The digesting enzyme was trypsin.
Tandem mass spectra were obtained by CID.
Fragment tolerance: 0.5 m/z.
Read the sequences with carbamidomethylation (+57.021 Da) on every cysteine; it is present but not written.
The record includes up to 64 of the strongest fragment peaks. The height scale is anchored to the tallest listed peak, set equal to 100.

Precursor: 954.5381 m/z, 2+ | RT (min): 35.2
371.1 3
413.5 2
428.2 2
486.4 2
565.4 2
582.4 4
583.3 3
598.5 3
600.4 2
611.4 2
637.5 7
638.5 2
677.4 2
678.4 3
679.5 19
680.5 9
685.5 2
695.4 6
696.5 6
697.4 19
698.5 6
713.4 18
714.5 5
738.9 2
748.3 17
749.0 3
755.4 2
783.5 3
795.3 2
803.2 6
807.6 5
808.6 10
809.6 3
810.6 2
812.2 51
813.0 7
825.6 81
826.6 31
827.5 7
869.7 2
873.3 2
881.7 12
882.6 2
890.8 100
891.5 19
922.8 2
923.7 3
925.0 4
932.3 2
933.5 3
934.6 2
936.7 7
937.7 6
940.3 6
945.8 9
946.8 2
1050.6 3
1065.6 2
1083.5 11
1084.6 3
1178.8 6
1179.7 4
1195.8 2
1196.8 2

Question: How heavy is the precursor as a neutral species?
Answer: That works out to 1907.062 Da: (m/z − 1.00728) × 2.

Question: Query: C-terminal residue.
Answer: K (lysine).

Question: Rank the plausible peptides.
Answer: GIDLSQVPTGDPLGRVRK (prob. 0.99)

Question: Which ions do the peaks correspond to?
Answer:
371.1: a4
685.5: a7
695.4: b7-H2O
713.4: b7
714.5: b7 13C
807.6: y7-H2O
808.6: y7-NH3
809.6: y7-NH3 13C
812.2: y15^2
825.6: y7
826.6: y7 13C
869.7: y16^2
881.7: b17^2
945.8: parent-H2O^2
1065.6: b11-H2O
1083.5: b11
1084.6: b11 13C
1178.8: y11-NH3
1179.7: y11-NH3 13C
1195.8: y11
1196.8: y11 13C